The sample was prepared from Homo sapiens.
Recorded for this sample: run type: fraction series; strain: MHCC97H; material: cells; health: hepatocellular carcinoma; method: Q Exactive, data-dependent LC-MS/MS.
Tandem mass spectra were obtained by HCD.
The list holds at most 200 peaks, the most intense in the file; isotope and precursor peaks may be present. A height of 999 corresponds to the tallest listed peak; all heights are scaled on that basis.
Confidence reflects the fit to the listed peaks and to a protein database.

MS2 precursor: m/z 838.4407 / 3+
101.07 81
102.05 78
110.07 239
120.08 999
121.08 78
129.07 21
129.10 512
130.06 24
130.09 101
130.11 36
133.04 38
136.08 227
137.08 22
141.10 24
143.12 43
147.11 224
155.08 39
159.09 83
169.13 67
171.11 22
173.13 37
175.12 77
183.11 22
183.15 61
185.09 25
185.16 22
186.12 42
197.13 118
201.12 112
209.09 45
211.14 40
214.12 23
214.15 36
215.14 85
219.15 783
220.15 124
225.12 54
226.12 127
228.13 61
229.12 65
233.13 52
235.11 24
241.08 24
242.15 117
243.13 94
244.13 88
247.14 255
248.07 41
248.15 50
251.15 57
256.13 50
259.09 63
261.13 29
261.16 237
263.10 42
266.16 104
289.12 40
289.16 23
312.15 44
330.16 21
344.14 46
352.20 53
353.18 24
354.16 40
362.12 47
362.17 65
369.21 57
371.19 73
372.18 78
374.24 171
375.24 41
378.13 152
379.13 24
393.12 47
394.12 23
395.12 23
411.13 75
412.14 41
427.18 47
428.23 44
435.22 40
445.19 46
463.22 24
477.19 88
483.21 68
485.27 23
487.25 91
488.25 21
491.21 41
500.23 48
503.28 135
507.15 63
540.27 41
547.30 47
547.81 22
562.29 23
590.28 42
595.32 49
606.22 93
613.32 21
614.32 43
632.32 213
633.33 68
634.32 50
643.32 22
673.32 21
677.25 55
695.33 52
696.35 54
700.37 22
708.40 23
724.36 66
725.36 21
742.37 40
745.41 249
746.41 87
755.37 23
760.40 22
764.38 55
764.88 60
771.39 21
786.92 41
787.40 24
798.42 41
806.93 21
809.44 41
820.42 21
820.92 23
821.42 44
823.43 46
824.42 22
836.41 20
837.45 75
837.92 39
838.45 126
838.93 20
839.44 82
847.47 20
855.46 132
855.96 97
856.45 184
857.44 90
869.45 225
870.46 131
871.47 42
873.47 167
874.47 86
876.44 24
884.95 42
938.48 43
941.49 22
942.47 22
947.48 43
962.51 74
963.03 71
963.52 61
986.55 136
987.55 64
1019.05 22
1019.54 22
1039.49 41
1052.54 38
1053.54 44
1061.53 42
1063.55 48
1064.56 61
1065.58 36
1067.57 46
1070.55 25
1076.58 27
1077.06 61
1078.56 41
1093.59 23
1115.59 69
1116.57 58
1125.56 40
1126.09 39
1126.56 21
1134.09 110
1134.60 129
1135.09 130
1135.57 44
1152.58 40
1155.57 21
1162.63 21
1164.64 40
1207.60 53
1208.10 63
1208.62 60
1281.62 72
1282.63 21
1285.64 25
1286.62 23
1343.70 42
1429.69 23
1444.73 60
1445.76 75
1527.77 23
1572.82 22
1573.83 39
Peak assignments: imm(Q) = 101.07, imm(E) = 102.05, imm(H) = 110.07, imm(F) = 120.08, imm(F) isotope = 121.08, y1-H2O = 129.10, y1-NH3 = 130.09, y1-H2O isotope = 130.11, y1 = 147.11, int. LT-H2O = 197.13, int. DL-CO = 201.12, int. IQ-CO = 214.15, int. LT = 215.14, a2 = 219.15, a2 isotope = 220.15, int. LE-H2O = 225.12, int. LN = 228.13, int. DL = 229.12, int. FD-CO = 235.11, int. EE-H2O = 241.08, int. IQ = 242.15, int. LE = 243.13, y2-NH3 = 244.13, b2 = 247.14, b2 isotope = 248.15, int. LH = 251.15, int. EE = 259.09, y2 = 261.16, int. FD = 263.10, int. HK = 266.16, int. DLT-H2O = 312.15, int. DLT = 330.16, int. DDL = 344.14, int. TLH = 352.20, int. EIQ-H2O = 353.18, int. IEE-H2O = 354.16, b3 = 362.17, int. EIQ = 371.19, int. IEE = 372.18, y3 = 374.24, y3 isotope = 375.24, int. FDD = 378.13, int. FDD isotope = 379.13, y7-H2O^2 = 428.23, int. DDLT = 445.19, b4 = 477.19, y4-H2O = 485.27, int. FDDL = 491.21, int. QIEE = 500.23, y4 = 503.28, a5 = 562.29, b5 = 590.28, y5-H2O = 614.32, y5 = 632.32, y5 isotope = 633.33, b11-H2O^2 = 634.32, b11^2 = 643.32, b6-H2O = 673.32, y6 = 745.41, y6 isotope = 746.41, b13-H2O^2 = 755.37, b13^2 = 764.38, b13^2 isotope = 764.88, y13^2 = 786.92, b14^2 = 820.92, b14^2 isotope = 821.42, y14^2 = 855.46, y14^2 isotope = 855.96, y7-NH3 = 856.45, y7-NH3 isotope = 857.44, y7 = 873.47, y7 isotope = 874.47, b15-NH3^2 = 876.44, b15^2 = 884.95, y16^2 = 962.51, y8 = 986.55, y8 isotope = 987.55, y17^2 = 1019.05, y17^2 isotope = 1019.54, b9-NH3 = 1052.54, b9-NH3 isotope = 1053.54, b18-H2O^2 = 1061.53, y18-H2O^2 = 1067.57, b18^2 = 1070.55, y18^2 = 1076.58, y9 = 1115.59, y19-NH3^2 = 1125.56, y19^2 = 1134.09, y19^2 isotope = 1134.60, y19^2 2nd isotope = 1135.09, b11 = 1285.64, y11 = 1343.70, b13 = 1527.77, y13 = 1572.82, y13 isotope = 1573.83
Candidate sequences:
1. VFDDLTLHKTDLEIQIEELNK [99%]
Formula: C112H181N27O38 | Monoisotopic mass: 2512.3061 Da | Mass error: -2.3 ppm | Bond coverage: 17 of 20 | Species: Homo sapiens | Stretches of unproven order: V1-F2, T6-L7, K9-T10